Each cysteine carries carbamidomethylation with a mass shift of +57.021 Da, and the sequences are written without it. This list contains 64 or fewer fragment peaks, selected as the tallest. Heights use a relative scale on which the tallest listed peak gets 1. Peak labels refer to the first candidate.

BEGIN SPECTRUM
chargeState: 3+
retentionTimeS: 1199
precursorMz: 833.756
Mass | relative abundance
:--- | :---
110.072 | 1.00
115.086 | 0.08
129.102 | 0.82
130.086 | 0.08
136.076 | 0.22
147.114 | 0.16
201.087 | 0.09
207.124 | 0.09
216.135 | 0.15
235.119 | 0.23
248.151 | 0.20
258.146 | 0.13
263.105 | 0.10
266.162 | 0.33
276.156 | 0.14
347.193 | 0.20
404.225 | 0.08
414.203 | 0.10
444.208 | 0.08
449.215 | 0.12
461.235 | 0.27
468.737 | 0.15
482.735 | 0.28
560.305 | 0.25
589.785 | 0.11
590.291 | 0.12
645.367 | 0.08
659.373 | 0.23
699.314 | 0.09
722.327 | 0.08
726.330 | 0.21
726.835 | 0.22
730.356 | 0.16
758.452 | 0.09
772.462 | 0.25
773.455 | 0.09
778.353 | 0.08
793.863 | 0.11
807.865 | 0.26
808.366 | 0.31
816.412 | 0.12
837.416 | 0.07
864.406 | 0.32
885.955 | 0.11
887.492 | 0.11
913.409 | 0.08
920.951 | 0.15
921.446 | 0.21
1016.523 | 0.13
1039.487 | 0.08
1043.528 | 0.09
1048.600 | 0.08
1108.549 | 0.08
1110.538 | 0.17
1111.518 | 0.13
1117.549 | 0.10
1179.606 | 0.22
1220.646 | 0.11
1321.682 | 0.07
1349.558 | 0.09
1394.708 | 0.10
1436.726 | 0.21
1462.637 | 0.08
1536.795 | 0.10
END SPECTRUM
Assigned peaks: 147.114 = y1 +K, 276.156 = y2 +E, 347.193 = y3 +A, 461.235 = y4 +N, 560.305 = y5 +V, 659.373 = y6 +V, 772.462 = y7 +I, 1048.600 = y9 +YI, 1220.646 = y11 +GD, 1321.682 = y12 +T, 1436.726 = y13 +D, 1117.549 = y20++, 266.162 = b2 +HK, 730.356 = b6, 414.203 = b7++ +P, 482.735 = b8++ +H, 589.785 = b10++ +VD, 726.330 = b13++ +TGD, 807.865 = b14++ +Y, 864.406 = b15++ +I, 920.951 = b16++ +I, 129.102 = y1-H2O, 130.086 = y1-NH3, 258.146 = y2-H2O, 444.208 = y4-NH3, 1108.549 = y20-H2O++, 248.151 = b2-H2O, 449.215 = b4-NH3, 201.087 = int(AE), 207.124 = int(PH-CO), 235.119 = int(PH), 110.072 = imm H, 136.076 = imm Y, 590.291 = b10++ iso1, 726.835 = b13++ iso1, 808.366 = b14++ iso1, 921.446 = b16++ iso1
Peptide call: HKAEYTPHVDTGDYIIVVNAEK (very high)
Molecular formula: C112H171N29O36 | Calculated mass: 2498.2442 Da | Explained intensity: 74% | Backbone bonds with an ion: 16 of 21 | Protein match: Large ribosomal subunit protein uL13 (rplM, Q9KUF1) | Measured neutral mass: 2498.246 Da

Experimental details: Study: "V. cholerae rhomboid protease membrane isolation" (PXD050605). Organism: Vibrio cholerae O1 biovar El Tor str. N16961. Membrane fractions of Vibrio cholerae wild type, a glpG deletion mutant and an rssP insertion mutant were compared by label-free proteomics. The aim was to find proteins that need the rhomboid proteases GlpG or RssP for membrane localization. Conditions of this sample: strain: N16961; material: membrane fraction; fraction: gel band 10. Proteolytic enzyme: trypsin. Measured on Orbitrap Fusion Lumos.